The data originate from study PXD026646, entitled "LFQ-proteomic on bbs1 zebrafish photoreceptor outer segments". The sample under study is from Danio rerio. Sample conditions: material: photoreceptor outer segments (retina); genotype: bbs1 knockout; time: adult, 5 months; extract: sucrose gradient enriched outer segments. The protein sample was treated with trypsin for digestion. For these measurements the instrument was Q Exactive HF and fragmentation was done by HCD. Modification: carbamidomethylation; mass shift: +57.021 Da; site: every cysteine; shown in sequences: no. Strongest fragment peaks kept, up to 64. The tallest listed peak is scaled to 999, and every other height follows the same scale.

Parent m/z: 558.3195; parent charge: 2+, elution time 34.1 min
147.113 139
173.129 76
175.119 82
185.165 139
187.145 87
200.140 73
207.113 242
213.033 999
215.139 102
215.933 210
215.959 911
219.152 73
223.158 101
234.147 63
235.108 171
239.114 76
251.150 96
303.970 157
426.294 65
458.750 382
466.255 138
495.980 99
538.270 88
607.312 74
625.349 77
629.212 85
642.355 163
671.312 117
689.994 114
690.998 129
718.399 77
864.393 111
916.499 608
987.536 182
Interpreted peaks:
147.113	y1 +K
234.147	y2 +S
718.399	y6
916.499	y8 +PT
458.750	y8++
987.536	y9 +A
200.140	b2 +KA
What it could be:
1. KAPTIEELSK | very high
Modified residues: none
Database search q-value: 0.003
Protein match: Large ribosomal subunit protein mL42 (mrpl42, F1Q839)
Position in protein: 107-116
Measured neutral mass: 1114.624 Da
Residues the ladder does not order: P3-T4, I5-L8